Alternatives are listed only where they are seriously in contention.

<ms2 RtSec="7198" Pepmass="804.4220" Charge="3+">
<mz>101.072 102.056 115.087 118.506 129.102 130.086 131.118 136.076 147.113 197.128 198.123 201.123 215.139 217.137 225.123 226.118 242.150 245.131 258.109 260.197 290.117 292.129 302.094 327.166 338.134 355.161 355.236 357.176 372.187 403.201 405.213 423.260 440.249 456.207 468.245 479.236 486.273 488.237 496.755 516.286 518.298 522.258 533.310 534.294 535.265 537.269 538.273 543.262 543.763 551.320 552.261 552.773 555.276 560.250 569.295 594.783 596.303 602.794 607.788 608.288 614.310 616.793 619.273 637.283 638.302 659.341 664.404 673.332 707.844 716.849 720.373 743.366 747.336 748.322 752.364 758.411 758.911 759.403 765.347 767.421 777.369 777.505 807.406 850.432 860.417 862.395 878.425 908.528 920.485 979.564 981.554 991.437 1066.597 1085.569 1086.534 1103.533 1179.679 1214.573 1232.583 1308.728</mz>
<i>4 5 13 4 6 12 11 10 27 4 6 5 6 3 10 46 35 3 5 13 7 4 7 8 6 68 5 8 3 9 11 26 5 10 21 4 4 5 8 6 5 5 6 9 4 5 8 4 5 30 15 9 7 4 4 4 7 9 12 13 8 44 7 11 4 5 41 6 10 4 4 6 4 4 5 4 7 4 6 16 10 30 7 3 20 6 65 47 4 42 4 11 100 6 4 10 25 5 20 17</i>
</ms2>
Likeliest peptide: IQDKEYTPQEISAMILQYIK
Chance of being right: 99%
Bonds covered: 16 of 19 | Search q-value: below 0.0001 | Protein match: Chaperone protein DnaK (dnaK, A0A3Q8CM07) | Taxon: Liquorilactobacillus hordei | Neutral mass: 2410.244 Da
Peak assignments:
ion	m/z
imm. Q	101.072
imm. E	102.056
y1-H2O	129.102
y1-NH3	130.086
imm. Y	136.076
y1	147.113
int PQ-CO	198.123
int IS	201.123
int MI-CO	217.137
b2-NH3	225.123
int PQ	226.118
b2	242.150
int MI	245.131
int QE	258.109
y2	260.197
int SAM	290.117
int QY	292.129
int TPQ	327.166
int PQE	355.161
int ILQ	355.236
b3	357.176
int QDK	372.187
int ISAM	403.201
int LQY	405.213
y3	423.260
int TPQE	456.207
b4-NH3	468.245
b8-H2O++	479.236
int MILQ	486.273
b8++	488.237
int ILQY	518.298
int KEYT	522.258
y4-H2O	533.310
y4-NH3	534.294
b9-H2O++	543.262
b9-NH3++	543.763
y4	551.320
int PQEIS	555.276
b5-H2O	596.303
b10-H2O++	607.788
b10-NH3++	608.288
b5	614.310
b10++	616.793
y5	664.404
b11++	673.332
b12-H2O++	707.844
b12++	716.849
b13-H2O++	743.366
b13++	752.364
y13-H2O++	758.411
y13-NH3++	758.911
y13++	767.421
b6	777.369
a7	850.432
b7-H2O	860.417
b7	878.425
y7	908.528
y8	979.564
y9	1066.597
y18++	1085.569
b9	1103.533
y10	1179.679
b10-H2O	1214.573
b10	1232.583
y11	1308.728

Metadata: The peptides result from digestion with trypsin. How were the spectra acquired? On Q Exactive HF, using HCD.